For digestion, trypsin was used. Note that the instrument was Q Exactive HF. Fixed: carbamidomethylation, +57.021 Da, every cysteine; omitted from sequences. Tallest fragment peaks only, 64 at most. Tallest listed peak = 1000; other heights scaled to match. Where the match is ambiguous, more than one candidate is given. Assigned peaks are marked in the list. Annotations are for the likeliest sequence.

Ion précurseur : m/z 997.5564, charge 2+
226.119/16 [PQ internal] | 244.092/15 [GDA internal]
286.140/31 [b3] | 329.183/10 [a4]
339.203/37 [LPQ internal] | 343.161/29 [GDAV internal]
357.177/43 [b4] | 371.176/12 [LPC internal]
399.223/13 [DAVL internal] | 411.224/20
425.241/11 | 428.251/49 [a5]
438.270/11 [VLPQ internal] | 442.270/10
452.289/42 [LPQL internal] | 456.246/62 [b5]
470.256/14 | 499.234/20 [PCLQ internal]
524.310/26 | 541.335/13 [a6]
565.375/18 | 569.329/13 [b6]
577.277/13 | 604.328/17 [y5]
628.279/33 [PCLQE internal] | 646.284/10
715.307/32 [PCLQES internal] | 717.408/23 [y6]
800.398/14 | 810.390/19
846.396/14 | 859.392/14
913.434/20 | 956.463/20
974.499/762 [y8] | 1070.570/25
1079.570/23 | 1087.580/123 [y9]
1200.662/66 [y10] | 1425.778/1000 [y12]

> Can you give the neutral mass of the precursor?
Multiplying (m/z − 1.00728) by 2 gives a neutral mass of 1993.098 Da.

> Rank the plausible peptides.
#1 LGDAVLPQLLPCLQESLK 0.99

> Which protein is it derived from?
Putative GCN1 (BN1205_024090, A0A0F7UX84, Toxoplasma gondii), residues 2510 to 2527.

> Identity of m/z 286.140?
m/z 286.140: b3, the first 3 residues (LGD), charge 1+.

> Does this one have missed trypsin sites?
No missed cleavages.